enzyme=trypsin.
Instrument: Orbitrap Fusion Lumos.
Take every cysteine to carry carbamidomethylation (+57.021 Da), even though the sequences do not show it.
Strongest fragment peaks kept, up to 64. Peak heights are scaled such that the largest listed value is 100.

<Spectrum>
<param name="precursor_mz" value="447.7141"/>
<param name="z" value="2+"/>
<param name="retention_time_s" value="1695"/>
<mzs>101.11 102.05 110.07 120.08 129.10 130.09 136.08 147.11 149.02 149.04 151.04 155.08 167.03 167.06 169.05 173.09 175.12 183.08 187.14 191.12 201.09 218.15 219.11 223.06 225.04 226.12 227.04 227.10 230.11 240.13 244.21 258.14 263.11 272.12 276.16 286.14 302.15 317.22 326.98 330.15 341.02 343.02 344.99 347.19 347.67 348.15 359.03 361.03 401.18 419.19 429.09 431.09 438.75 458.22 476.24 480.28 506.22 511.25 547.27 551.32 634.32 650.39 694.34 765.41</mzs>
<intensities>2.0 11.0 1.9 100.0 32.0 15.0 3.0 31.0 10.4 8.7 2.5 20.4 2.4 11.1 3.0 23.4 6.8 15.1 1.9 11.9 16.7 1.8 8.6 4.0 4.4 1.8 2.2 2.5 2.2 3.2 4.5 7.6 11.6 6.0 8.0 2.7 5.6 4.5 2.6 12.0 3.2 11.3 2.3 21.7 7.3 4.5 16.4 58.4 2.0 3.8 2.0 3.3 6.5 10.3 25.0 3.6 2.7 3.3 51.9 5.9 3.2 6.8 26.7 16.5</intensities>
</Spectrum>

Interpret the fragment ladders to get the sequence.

The precursor at m/z 447.7141, charge 2+, has a neutral mass of 893.414 Da.

y series read C-terminus first; origin at water plus a proton (19.018):
y1 147.11: +128.09 = K
y2 276.16: +129.05 = E
y3 347.19: +71.03 = A
y4 476.24: +129.05 = E
y5 547.27: +71.03 = A
y6 694.34: +147.07 = F
The last y ion falls 200.08 short of MH+, which corresponds to a gap that could be A + E

The b ladder begins at 1.007 (a proton) and is read from the N-terminus:
b2 201.09: +200.08 = a gap that could be A + E
b3 348.15: +147.06 = F
b4 419.19: +71.04 = A

These steps get as far as {200.08}FAEAEK, leaving the gaps open.

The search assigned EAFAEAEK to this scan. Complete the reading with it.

EA weighs 200.080, for the gap of 200.08.
The whole peptide comes to 893.413 Da, against 893.414 measured.

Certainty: 99%
Peak assignments:
y1+	147.11
y2+	276.16
y3+	347.19
y4+	476.24
y5+	547.27
y6+	694.34
y6++	347.67
b2+	201.09
b3+	348.15
b4+	419.19
y1-H2O+	129.10
y1-NH3+	130.09
y2-H2O+	258.14
y4-H2O+	458.22
b2-H2O+	183.08
b3-H2O+	330.15
b4-H2O+	401.18
a1+	102.05
a2+	173.09
int. AF-CO	191.12
int. AF	219.11
int. AEA	272.12
imm. K	101.11
imm. F	120.08
Probably mixed in: KDVAYGIK (2+, m/z 447.26): y3+ 317.22, y4+ 480.28, y5+ 551.32, b6+ 634.32, y6+ 650.39, y7+ 765.41